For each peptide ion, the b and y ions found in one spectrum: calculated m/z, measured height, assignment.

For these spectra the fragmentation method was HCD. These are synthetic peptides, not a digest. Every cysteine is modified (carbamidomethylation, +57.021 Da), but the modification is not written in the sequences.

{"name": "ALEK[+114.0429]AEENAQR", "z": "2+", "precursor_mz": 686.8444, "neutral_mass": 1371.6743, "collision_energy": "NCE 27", "productMz": [175.119, 185.128, 303.178, 314.171, 374.215, 443.219, 488.258, 530.263, 556.309, 594.784, 617.300, 627.346, 651.326, 746.343, 756.389, 817.380, 885.431, 999.474, 1059.518, 1070.511, 1188.560, 1198.570], "intensity": [12, 19, 10, 9, 10, 7, 21, 43, 25, 49, 29, 19, 16, 53, 9, 100, 7, 3, 27, 5, 19, 5], "assignment": ["y1", "b2", "y2", "b3", "y3", "b7++", "y4", "y8++", "b4", "y9++", "y5", "b5", "y10++", "y6", "b6", "y7", "b7", "b8", "y8", "b9", "y9", "b10"]}

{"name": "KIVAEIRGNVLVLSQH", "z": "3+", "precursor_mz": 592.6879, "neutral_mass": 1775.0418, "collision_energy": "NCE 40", "productMz": [156.077, 242.186, 284.135, 341.255, 371.167, 484.251, 491.296, 540.830, 541.334, 583.320, 597.372, 618.365, 646.906, 718.404, 767.939, 824.481, 1080.652, 1193.736], "intensity": [100, 5, 4, 2, 13, 7, 2, 5, 3, 2, 4, 2, 1, 2, 5, 2, 3, 2], "assignment": ["y1", "b2", "y2", "b3", "y3", "y4", "b9++", "b10++", "b5", "y5", "b11++", "y11++", "b12++", "y13++", "y14++", "y15++", "b10", "b11"]}

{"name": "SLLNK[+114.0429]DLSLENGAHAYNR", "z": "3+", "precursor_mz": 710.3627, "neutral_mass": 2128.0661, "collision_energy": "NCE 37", "productMz": [175.119, 201.123, 289.162, 314.207, 330.664, 394.694, 428.250, 451.715, 452.225, 516.236, 523.262, 572.778, 616.294, 660.321, 672.836, 730.350, 731.358, 788.380, 851.419, 902.423, 1031.465, 1144.549, 1231.581, 1344.666, 1459.692], "intensity": [29, 100, 8, 8, 25, 8, 4, 7, 32, 11, 68, 12, 19, 60, 6, 13, 24, 42, 6, 61, 42, 26, 36, 15, 11], "assignment": ["y1", "b2", "y2", "b3", "y5++", "y7++", "b4", "y8++", "y3", "y9++", "y4", "y10++", "y11++", "y5", "y12++", "y13++", "y6", "y7", "y14++", "y8", "y9", "y10", "y11", "y12", "y13"]}

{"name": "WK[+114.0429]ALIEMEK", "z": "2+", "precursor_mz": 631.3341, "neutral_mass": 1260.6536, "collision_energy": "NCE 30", "productMz": [147.113, 276.155, 407.196, 429.224, 500.262, 536.238, 538.294, 613.346, 649.323, 726.430, 762.407, 833.444, 855.472, 1075.582, 1115.555], "intensity": [31, 10, 12, 16, 7, 15, 9, 5, 14, 6, 21, 100, 8, 20, 5], "assignment": ["y1", "y2", "y3", "b2", "b3", "y4", "y8++", "b4", "y5", "b5", "y6", "y7", "b6", "y8", "b8"]}

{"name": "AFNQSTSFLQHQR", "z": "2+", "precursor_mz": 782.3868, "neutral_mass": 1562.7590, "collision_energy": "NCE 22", "productMz": [175.119, 303.178, 333.156, 440.236, 461.214, 548.246, 568.295, 616.313, 673.334, 681.379, 746.868, 828.448, 915.480, 1016.527, 1103.559, 1261.596, 1389.655], "intensity": [14, 39, 8, 61, 12, 29, 40, 13, 100, 30, 11, 18, 54, 65, 78, 30, 13], "assignment": ["y1", "y2", "b3", "y3", "b4", "b5", "y4", "y10++", "y11++", "y5", "y12++", "y6", "y7", "y8", "y9", "b11", "b12"]}

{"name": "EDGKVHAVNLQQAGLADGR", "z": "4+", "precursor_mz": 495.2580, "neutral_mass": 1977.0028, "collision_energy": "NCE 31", "productMz": [175.119, 209.606, 232.140, 245.077, 266.148, 347.167, 397.875, 418.204, 475.738, 529.262, 531.289, 532.280, 588.310, 596.309, 659.347, 660.339, 666.321, 724.368, 725.381, 737.358, 787.406, 836.426, 950.469, 1063.553, 1191.612], "intensity": [8, 1, 63, 3, 3, 20, 4, 63, 35, 3, 17, 33, 100, 21, 34, 24, 4, 4, 2, 4, 9, 5, 4, 6, 3], "assignment": ["y1", "y4++", "y2", "b2", "y5++", "y3", "b11+++", "y4", "b9++", "b5", "y5", "b10++", "y6", "b11++", "y7", "b12++", "b6", "b14++", "y14++", "b7", "y8", "b8", "b9", "b10", "b11"]}